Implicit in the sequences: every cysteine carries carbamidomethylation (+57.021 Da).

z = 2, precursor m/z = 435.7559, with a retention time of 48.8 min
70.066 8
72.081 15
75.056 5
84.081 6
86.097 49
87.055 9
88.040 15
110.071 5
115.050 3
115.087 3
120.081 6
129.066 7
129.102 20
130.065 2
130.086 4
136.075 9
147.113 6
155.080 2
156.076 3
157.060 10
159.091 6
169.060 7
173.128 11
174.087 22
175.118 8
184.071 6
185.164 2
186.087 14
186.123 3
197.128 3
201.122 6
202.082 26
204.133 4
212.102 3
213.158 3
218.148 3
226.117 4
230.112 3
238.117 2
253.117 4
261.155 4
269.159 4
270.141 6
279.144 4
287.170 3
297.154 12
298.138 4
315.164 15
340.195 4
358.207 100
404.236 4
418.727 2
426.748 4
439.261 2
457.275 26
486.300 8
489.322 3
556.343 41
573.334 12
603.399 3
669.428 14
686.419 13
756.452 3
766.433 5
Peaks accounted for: 358.207: y_4 | 86.097: imm. L/I | 556.343: y_6 | 202.082: b_2 | 457.275: y_5 | 174.087: a_2 | 129.102: y_1-H2O | 315.164: b_3 | 72.081: imm. V | 669.428: y_7 | 297.154: b_3-H2O | 173.128: internal-SI-CO | 87.055: a_1 | 70.066: imm. P | 201.122: internal-SI | 184.071: b_2-H2O | 84.081: imm. K-NH3 | 147.113: y_1 | 204.133: y_2 | 340.195: y_4-H2O | 426.748: precursor-H2O++ | 298.138: b_3-NH3 | 130.086: y_1-NH3 | 261.155: y_3 | 213.158: internal-IV | 212.102: internal-PGG | 115.050: internal-GG | 756.452: y_8 | 186.123: y_2-H2O | 197.128: internal-VP | 287.170: a_3 | 155.080: internal-PG | 185.164: internal-IV-CO
Best candidate: NSIVVPGGK, 99%
Mods: none
Chemical formula: C38H67N11O12
Theoretical neutral mass: 869.4971 Da
Mass error: +0.2 ppm
Matched intensity: 71%
Measured neutral mass: 869.497 Da
Order taken from the database: none

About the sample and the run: Sample conditions: organism: Loripes orbiculatus with symbionts (Candidatus Thiodiazotropha taylori, Shewanella sp.); material: gill tissue; setting: intertidal seagrass sediment. Enzymatic digestion was performed using trypsin. Fragmentation was carried out by HCD, with Q Exactive HF as the instrument.